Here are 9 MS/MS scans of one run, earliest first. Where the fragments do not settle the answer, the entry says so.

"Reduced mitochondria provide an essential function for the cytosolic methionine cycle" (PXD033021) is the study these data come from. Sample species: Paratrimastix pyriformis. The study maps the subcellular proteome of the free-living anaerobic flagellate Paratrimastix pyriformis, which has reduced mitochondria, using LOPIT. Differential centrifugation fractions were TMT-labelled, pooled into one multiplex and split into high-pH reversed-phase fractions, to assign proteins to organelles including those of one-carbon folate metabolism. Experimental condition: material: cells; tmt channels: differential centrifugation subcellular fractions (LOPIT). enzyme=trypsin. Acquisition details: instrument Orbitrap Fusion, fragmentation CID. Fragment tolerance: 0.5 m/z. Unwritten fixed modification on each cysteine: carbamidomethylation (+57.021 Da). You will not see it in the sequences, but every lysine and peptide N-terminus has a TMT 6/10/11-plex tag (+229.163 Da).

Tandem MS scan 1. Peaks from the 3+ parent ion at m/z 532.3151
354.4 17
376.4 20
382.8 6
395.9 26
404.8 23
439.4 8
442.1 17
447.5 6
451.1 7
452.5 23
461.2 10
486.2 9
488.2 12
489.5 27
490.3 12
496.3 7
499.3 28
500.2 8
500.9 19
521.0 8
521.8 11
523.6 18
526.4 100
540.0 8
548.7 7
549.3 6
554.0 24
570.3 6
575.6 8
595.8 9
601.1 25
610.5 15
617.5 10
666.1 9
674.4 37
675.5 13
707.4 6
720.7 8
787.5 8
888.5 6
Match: GPN(+0.98)AHTIGQLK
Estimated confidence: 0.95
Theoretical neutral mass: 1593.9244 Da
Precursor error: -0.6 ppm
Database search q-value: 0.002
Peak identities: prec-H2O³⁺ at 526.4 | y(4) at 674.4 | b(3) at 499.3 | y(2) at 489.5 | b(6)-H2O²⁺ at 395.9 | b(9)²⁺ at 554.0 | b(6)²⁺ or y(9)³⁺ at 404.8 | b(7)-H2O²⁺ at 452.5 | y(1) at 376.4 | b(5)²⁺ at 354.4 | b(10)²⁺ at 610.5 | y(4) 13C at 675.5 | b(7)²⁺ at 461.2 | y(3) at 617.5 | y(5) at 787.5 | b(3) 13C at 500.2 | y(8)-H2O²⁺ at 540.0 | b(4) at 570.3 | b(5) at 707.4 | y(6) at 888.5

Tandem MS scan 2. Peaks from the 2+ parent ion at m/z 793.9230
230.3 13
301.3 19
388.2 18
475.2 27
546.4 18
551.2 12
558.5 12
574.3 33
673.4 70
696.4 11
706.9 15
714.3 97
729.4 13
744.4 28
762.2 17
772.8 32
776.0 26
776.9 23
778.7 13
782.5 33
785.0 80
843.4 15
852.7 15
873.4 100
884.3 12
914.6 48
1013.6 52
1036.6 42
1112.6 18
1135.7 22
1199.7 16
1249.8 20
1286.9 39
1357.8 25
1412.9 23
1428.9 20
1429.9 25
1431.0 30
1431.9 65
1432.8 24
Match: ASSVVAEYVNYR
Estimated confidence: 0.99
Theoretical neutral mass: 1585.8303 Da
Precursor error: +0.7 ppm
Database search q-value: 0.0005
Peak identities: b(7) at 873.4 | y(5) at 714.3 | prec-H2O²⁺ at 785.0 | b(5) at 673.4 | y(8) at 1013.6 | y(7) at 914.6 | b(8) at 1036.6 | y(11) at 1286.9 | b(4) at 574.3 | b(6) at 744.4 | b(3) at 475.2 | b(11) at 1412.9 | b(9) at 1135.7 | b(10) at 1249.8 | b(1) at 301.3 | y(9) at 1112.6 | a(4) at 546.4 | b(2) at 388.2 | y(10) at 1199.7 | y(6) at 843.4 | y(4) at 551.2 | y(5)-H2O at 696.4

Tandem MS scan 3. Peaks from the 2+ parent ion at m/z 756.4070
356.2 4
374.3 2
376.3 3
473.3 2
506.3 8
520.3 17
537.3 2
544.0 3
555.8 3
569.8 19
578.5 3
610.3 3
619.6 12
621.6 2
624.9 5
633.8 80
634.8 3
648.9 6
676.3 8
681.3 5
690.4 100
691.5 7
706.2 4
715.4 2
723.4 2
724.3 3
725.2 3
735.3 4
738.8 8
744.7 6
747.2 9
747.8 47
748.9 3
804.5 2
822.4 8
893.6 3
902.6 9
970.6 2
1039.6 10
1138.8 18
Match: EFLAPDHVQLN
Estimated confidence: 0.99
Theoretical neutral mass: 1510.7983 Da
Precursor error: +0.8 ppm
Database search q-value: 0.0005
Peak identities: b(4) at 690.4 | b(9)²⁺ at 633.8 | prec-H2O²⁺ at 747.8 | b(8)²⁺ at 569.8 | b(8) at 1138.8 | b(7)²⁺ at 520.3 | b(3) at 619.6 | b(7) at 1039.6 | b(6) at 902.6 | y(7) at 822.4 | b(2) at 506.3 | b(4) 13C at 691.5 | y(3)-H2O at 356.2 | y(8) at 893.6 | y(5) at 610.3 | y(3) at 374.3 | y(4) at 473.3 | y(7)-H2O at 804.5

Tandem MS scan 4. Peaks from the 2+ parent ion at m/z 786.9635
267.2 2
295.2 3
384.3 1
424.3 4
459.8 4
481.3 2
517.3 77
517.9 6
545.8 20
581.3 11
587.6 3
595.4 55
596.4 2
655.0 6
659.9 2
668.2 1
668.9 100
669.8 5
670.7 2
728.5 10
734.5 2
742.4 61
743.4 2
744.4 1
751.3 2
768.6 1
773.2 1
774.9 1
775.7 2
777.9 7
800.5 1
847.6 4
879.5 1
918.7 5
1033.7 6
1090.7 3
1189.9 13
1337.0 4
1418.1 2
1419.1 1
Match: KFIADGVFFA
Estimated confidence: 0.99
Theoretical neutral mass: 1571.9117 Da
Precursor error: +0.4 ppm
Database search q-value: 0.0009
Peak identities: b(8)²⁺ at 668.9 | b(5)²⁺ at 517.3 | b(9)²⁺ at 742.4 | b(7)²⁺ at 595.4 | b(6)²⁺ at 545.8 | b(7) at 1189.9 | b(5) at 1033.7 | b(4) at 918.7 | b(3) at 847.6 | b(8) at 1337.0 | b(6) at 1090.7 | b(1) at 587.6 | y(3) at 384.3

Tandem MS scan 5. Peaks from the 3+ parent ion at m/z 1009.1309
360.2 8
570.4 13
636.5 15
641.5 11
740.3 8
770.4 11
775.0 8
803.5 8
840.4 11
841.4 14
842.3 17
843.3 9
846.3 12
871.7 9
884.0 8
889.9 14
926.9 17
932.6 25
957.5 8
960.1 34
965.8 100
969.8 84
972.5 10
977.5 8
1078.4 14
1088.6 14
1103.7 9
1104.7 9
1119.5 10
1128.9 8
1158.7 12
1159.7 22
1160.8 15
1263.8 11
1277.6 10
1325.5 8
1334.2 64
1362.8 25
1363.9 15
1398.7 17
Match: QLVANGCMCVGEGSNMGCTPEAIEVL
Estimated confidence: 0.90
Theoretical neutral mass: 3024.3686 Da
Precursor error: +0.7 ppm
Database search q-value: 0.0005
Peak identities: b(16)²⁺ at 969.8 | b(10) at 1362.8 | b(10) 13C at 1363.9 | b(18)²⁺ at 1078.4 | y(10) at 1088.6 | b(3) at 570.4 | b(4) at 641.5 | y(7) at 770.4 | b(9) at 1263.8 | b(19)-H2O²⁺ at 1119.5 | b(7) at 972.5 | y(8) at 871.7 | b(8) at 1103.7 | y(3) at 360.2 | b(19)²⁺ at 1128.9 | b(13)²⁺ at 803.5 | b(12)²⁺ at 775.0

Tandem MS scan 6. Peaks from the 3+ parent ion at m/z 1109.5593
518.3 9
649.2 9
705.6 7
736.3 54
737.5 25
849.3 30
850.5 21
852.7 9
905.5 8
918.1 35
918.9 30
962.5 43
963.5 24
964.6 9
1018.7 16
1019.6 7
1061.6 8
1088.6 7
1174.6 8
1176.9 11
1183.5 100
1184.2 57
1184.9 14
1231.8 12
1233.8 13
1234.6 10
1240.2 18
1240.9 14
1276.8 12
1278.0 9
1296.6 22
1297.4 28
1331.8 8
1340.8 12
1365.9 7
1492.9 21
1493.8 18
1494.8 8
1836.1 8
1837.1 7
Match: ALYQAELSQMQTQISETNVILSMDNNR
Estimated confidence: 0.90
Theoretical neutral mass: 3325.6485 Da
Precursor error: +2.3 ppm
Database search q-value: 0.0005
Peak identities: b(19)²⁺ at 1183.5 | y(6) at 736.3 | y(8) at 962.5 | y(16)²⁺ or b(14)²⁺ at 918.1 | y(7) at 849.3 | y(6) 13C at 737.5 | y(8) 13C at 963.5 | b(21)²⁺ at 1296.6 | b(11) or y(13) at 1492.9 | y(7) 13C at 850.5 | b(7) at 1018.7 | b(9) at 1233.8 | y(11) at 1276.8 | b(9) 13C at 1234.6 | y(11) 13C at 1278.0 | y(4) at 518.3 | y(5) at 649.2 | b(13)-H2O²⁺ at 852.7 | y(9) at 1061.6 | b(6) at 905.5 | b(7) 13C at 1019.6 | b(4) at 705.6 | b(8)-NH3 at 1088.6

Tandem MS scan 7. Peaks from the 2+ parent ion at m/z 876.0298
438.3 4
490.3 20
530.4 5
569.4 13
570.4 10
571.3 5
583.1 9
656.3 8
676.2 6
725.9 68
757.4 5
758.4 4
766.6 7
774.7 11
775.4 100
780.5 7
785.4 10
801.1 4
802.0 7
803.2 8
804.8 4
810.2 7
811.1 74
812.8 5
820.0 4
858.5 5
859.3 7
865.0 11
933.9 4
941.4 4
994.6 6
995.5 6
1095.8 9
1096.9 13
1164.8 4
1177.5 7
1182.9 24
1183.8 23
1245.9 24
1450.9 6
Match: ATPAPLTLTSPAVVAL
Estimated confidence: 0.90
Theoretical neutral mass: 1750.0443 Da
Precursor error: +0.4 ppm
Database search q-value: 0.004
Peak identities: b(10) at 1182.9 | y(6) at 569.4 | b(4) at 570.4 | b(9) at 1095.8 | y(7) at 656.3 | b(6) at 780.5 | b(8) at 994.6 | y(15) at 1450.9 | y(8) at 757.4 | b(10)-H2O at 1164.8

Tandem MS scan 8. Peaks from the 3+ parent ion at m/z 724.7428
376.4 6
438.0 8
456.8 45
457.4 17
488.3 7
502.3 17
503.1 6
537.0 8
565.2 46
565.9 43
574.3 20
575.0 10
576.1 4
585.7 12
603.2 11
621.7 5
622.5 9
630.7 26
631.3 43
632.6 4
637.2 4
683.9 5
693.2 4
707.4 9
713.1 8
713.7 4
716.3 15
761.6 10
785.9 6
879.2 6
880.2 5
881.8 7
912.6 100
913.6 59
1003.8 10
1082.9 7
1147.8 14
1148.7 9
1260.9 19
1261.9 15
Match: VVFGELESGLPVLDAIER
Estimated confidence: 0.99
Theoretical neutral mass: 2171.2041 Da
Precursor error: +1.1 ppm
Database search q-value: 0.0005
Peak identities: y(8) at 912.6 | y(8) 13C at 913.6 | b(9)-H2O²⁺ at 565.2 | y(8)²⁺ at 456.8 | b(10)²⁺ at 631.3 | b(9)²⁺ at 574.3 | b(10) at 1260.9 | y(6) at 716.3 | b(10) 13C at 1261.9 | b(9) at 1147.8 | y(11)²⁺ at 585.7 | y(5) at 603.2 | b(5) at 761.6 | b(7) at 1003.8 | b(9) 13C at 1148.7 | b(6)²⁺ at 438.0 | y(4) at 488.3 | y(10) at 1082.9 | b(13)²⁺ at 785.9 | b(4) at 632.6

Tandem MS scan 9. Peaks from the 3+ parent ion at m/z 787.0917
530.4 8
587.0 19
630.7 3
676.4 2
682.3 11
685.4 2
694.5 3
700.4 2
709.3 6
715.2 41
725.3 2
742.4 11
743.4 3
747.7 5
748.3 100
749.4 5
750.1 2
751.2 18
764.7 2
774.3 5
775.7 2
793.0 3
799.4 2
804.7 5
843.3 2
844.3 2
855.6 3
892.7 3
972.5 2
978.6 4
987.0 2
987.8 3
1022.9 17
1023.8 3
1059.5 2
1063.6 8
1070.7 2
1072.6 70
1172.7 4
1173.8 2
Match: DVTGTENLISQLDANTAAVVV
Estimated confidence: 0.60
Peak identities: b(9)²⁺ at 587.0 | b(12)²⁺ at 751.2 | b(18)²⁺ at 1022.9 | b(12)-H2O²⁺ or b(12)-NH3²⁺ at 742.4 | b(9) at 1172.7 | b(11)²⁺ at 694.5 | b(9) 13C at 1173.8 | b(8) at 1059.5 | y(10) at 972.5